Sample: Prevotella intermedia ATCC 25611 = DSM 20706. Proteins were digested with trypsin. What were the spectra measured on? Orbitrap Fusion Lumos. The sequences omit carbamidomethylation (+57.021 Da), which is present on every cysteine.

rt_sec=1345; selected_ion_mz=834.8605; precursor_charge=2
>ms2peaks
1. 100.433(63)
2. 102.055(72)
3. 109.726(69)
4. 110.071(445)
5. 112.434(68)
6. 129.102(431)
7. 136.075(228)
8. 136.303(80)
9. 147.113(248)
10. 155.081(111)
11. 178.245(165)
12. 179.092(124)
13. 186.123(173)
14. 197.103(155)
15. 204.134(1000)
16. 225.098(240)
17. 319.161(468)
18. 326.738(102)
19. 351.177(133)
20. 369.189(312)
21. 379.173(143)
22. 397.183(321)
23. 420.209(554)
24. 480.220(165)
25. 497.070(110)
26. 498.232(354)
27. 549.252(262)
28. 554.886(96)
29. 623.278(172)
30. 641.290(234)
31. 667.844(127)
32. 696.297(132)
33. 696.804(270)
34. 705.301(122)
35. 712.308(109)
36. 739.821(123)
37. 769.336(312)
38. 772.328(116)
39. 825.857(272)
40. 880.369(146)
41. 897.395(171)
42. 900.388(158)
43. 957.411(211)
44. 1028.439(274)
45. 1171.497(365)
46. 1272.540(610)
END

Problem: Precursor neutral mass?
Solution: Applying (m/z − 1.00728) × 2 yields 1667.706 Da.

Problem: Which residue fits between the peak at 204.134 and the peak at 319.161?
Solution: A gap of 115.027 fits aspartate (D), residue mass 115.027.

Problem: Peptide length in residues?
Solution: Residue count: 15.

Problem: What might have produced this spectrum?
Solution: ATSHTE(+14.02)MQGYETDGK
ID confidence: 0.90

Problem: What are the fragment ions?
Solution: 204.134 [y_2+] | 1272.540 [y_11+] | 420.209 [y_4+] | 319.161 [y_3+] | 110.071 [immonium H] | 129.102 [y_1-H2O+] | 1171.497 [y_10+] | 498.232 [b_5+] | 397.183 [b_4+] | 369.189 [a_4+] | 769.336 [y_7+] | 1028.439 [y_9+] | 825.857 [precursor-H2O++] | 549.252 [y_5+] | 147.113 [y_1+] | 225.098 [int(SH)] | 641.290 [b_6+] | 136.075 [immonium Y] | 957.411 [b_9+] | 186.123 [y_2-H2O+] | 623.278 [b_6-H2O+] | 897.395 [y_8+] | 480.220 [b_5-H2O+] | 900.388 [b_8+] | 197.103 [int(SH-CO)] | 880.369 [y_8-NH3+] | 379.173 [b_4-H2O+] | 696.297 [y_12-H2O++] | 739.821 [y_13-H2O++] | 705.301 [y_12++] | 772.328 [b_7+] | 155.081 [b_2-H2O+] | 712.308 [y_6+] | 102.055 [immonium E]